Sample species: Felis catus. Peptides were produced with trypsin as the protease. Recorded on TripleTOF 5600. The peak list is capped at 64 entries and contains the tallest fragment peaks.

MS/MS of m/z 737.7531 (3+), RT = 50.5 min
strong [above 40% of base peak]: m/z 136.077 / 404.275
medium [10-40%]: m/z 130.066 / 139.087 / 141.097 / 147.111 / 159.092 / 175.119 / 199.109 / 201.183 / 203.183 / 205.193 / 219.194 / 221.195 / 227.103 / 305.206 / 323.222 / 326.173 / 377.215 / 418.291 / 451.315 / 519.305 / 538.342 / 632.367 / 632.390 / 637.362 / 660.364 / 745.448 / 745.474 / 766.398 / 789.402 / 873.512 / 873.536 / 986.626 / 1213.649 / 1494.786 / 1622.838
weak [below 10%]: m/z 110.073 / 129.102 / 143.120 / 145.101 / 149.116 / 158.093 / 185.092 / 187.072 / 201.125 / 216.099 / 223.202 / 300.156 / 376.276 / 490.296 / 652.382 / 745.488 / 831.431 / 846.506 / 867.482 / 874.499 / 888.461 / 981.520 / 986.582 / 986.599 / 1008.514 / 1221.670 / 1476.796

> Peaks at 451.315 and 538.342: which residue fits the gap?
It works out to 87.027, which fits serine (S) (residue mass 87.032).

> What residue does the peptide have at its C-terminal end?
Lysine [K].

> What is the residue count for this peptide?
14 residues in total.

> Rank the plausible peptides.
(itraq8)-VDLLQLMINSQNSK(itraq8)
How sure: 99%

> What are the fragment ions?
b1 (404.28) | b2 (519.31) | y1 (451.32) | b3 (632.39) | b5 (873.54) | b4 (745.47) | y2 (538.34) | b6 (986.63) | y3 (652.38) | y5 (867.48) | y6 (981.52)

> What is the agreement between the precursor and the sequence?
Compared with the calculated m/z (737.7591), the error amounts to -8.1 ppm.